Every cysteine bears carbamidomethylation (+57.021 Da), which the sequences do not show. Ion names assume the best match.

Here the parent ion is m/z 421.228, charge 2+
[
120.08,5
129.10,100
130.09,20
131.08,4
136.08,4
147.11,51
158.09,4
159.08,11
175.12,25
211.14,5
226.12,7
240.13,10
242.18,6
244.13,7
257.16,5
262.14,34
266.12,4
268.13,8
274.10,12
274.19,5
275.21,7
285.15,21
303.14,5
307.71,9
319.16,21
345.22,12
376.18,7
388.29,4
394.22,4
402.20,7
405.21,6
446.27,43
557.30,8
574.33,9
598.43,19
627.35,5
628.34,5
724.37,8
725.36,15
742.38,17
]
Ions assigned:
158.09,y1-NH3
175.12,y1
240.13,a3
257.16,y2-NH3
268.13,b3
274.19,y2
345.22,y3
446.27,y4
557.30,y5-NH3
574.33,y5
627.35,y6-H2O
628.34,y6-NH3
724.37,y7-H2O
725.36,y7-NH3
742.38,y7
Proposed peptides:
1. VN(-17.03)AQTAVR [0.70]

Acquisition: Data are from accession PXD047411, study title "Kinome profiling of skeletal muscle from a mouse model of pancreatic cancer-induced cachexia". Taxon: Mus musculus. Experimental condition: strain: C57BL/6J; material: quadriceps muscle; extract: multiplexed kinase inhibitor bead enrichment. Cleavage enzyme: trypsin. The instrument was Q Exactive HF, and the fragmentation method was HCD.